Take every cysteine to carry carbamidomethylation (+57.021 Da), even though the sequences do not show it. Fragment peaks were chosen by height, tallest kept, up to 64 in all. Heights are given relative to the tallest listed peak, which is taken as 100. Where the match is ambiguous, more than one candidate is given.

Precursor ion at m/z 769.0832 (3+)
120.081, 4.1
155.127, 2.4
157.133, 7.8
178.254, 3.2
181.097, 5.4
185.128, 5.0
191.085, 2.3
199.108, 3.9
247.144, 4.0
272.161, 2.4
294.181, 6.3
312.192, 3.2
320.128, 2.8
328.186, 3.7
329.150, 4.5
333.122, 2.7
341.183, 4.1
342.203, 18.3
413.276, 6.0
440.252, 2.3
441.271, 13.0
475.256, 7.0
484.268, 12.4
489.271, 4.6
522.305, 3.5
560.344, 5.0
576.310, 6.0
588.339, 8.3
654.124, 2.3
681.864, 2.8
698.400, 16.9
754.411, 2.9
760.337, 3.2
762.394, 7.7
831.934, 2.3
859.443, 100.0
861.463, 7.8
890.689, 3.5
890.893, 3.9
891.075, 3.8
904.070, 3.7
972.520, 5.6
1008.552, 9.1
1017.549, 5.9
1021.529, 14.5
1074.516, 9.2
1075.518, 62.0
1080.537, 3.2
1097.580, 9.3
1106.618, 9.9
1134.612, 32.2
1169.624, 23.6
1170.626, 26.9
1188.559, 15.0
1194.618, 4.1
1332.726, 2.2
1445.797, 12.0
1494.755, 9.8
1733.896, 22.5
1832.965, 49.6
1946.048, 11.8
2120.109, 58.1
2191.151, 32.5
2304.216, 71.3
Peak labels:
* 698.400 = y6
* 484.268 = y4
* 1494.755 = b14
* 1097.580 = y10
* 1008.552 = b9
* 1017.549 = y18^2
* 120.081 = imm(F)
* 522.305 = b5
* 155.127 = y1
* 272.161 = b3
Potential peptides: {"GITLHPELFSIDNGLLTPTMK[Label:13C(6)15N(2)]": "likely, 80%"}
Precursor neutral mass: 2304.228 Da

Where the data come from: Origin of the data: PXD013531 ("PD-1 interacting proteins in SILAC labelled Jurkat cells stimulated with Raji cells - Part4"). The material is from Homo sapiens. Conditions of this sample: strain: Jurkat T cells with heavy-labelled Raji B cells; material: PD-1-OST affinity-purified complexes from cell lysate; extract: Strep-Tactin affinity purification. The peptides result from digestion with trypsin. The experiment used Orbitrap Fusion Lumos as its mass spectrometer. Fragment m/z values are singly charged equivalents where a charge could be assigned, and as recorded otherwise.